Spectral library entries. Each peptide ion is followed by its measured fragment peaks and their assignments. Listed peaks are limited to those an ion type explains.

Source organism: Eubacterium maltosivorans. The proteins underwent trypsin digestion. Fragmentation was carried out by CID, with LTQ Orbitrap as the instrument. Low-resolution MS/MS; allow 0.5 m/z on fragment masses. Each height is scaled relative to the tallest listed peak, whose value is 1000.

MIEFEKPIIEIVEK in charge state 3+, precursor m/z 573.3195
{794.2, 276} [y13 2+]
{778.4, 30} [b6]
{737.5, 1000} [y12 2+]
{728.6, 249} [y12-H2O 2+]
{672.7, 134} [b11 2+]
{617.3, 23} [y5]
{615.8, 26} [b10 2+]
{590.4, 41} [y10-H2O 2+]
{535.2, 25} [y9 2+]
{488.4, 25} [y4]
{471.1, 86} [y8 2+]
{374.2, 35} [b3]
{244.8, 110} [y4 2+]
{217.0, 153} [a2]
P(correct): 0.99